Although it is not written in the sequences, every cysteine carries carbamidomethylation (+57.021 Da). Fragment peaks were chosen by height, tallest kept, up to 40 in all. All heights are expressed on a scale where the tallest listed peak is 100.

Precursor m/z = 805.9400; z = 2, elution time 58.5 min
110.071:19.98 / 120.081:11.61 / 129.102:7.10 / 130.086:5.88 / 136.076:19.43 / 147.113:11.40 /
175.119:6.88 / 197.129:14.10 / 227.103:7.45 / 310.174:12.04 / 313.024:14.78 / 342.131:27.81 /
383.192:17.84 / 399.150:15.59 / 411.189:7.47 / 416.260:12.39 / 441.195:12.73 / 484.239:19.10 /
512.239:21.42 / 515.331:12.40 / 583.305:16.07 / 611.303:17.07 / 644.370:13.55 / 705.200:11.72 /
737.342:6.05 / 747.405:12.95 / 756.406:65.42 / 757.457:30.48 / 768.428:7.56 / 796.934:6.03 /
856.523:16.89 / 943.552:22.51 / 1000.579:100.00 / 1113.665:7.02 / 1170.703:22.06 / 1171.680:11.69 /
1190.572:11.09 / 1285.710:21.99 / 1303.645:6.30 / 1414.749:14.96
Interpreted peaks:
| m/z | ion |
|---|---|
| 175.119 | y1 |
| 416.260 | y3 |
| 515.331 | y4 |
| 644.370 | y5 |
| 757.457 | y6 |
| 856.523 | y7 |
| 943.552 | y8 |
| 1000.579 | y9 |
| 1113.665 | y10 |
| 1285.710 | y12 |
| 1414.749 | y13 |
| 756.406 | y14 2+ |
| 197.129 | b2 |
| 441.195 | b4 |
| 611.303 | b6 |
| 747.405 | y14-H2O 2+ |
| 737.342 | b8-H2O |
| 583.305 | a6 |
| 796.934 | p-H2O 2+ |
| 227.103 | int PE |
| 342.131 | int PED |
| 399.150 | int PEDG |
Ranking:
1) VPEDGIGSVIEVLQR | confident, 99%
Mods: none; Molecular formula: C70H119N19O24; Matched intensity: 66%; Cleavages seen: 13 of 14; Precursor neutral mass: 1609.865 Da

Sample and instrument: The biological source of the sample is Homo sapiens. Peptide fragmentation: HCD.